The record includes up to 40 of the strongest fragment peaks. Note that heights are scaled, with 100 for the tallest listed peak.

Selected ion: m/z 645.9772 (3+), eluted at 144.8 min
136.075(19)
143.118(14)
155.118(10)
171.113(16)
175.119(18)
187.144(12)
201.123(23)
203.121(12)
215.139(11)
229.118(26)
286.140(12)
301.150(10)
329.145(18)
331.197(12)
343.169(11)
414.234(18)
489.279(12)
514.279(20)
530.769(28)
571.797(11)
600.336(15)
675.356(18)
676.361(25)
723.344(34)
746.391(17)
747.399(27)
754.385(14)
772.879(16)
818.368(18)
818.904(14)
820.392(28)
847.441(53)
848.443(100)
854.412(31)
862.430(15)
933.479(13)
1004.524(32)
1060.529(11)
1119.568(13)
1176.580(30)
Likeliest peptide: VEYVSTDDIPDEIRER [fairly confident]
Calculated monoisotopic mass: 1934.9222 Da
Precursor mass error: -6.4 ppm
Cleavages seen: 6 of 15
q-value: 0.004
Observed mass: 1934.910 Da
Stretches of unproven order: V1-E2, S5-D7, I9-E15
Assigned peaks:
136.075(19) "imm(Y)"
143.118(14) "?"
155.118(10) "?"
171.113(16) "?"
175.119(18) "y1"
187.144(12) "?"
201.123(23) "a2"
203.121(12) "?"
215.139(11) "?"
229.118(26) "b2"
286.140(12) "?"
301.150(10) "?"
329.145(18) "?"
331.197(12) "?"
343.169(11) "?"
414.234(18) "?"
489.279(12) "?"
514.279(20) "y8^2"
530.769(28) "?"
571.797(11) "y9^2"
600.336(15) "?"
675.356(18) "?"
676.361(25) "?"
723.344(34) "y12^2"
746.391(17) "?"
747.399(27) "?"
754.385(14) "?"
772.879(16) "y13^2"
818.368(18) "?"
818.904(14) "?"
820.392(28) "?"
847.441(53) "?"
848.443(100) "?"
854.412(31) "y14^2"
862.430(15) "?"
933.479(13) "?"
1004.524(32) "?"
1060.529(11) "?"
1119.568(13) "?"
1176.580(30) "?"

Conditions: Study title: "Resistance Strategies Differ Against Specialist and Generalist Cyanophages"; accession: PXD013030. Sample conditions: organism: Synechococcus; treatment: cyanophage infection. The peptides come from proteins digested with trypsin. The instrument in this experiment was Q Exactive; ions were fragmented by HCD.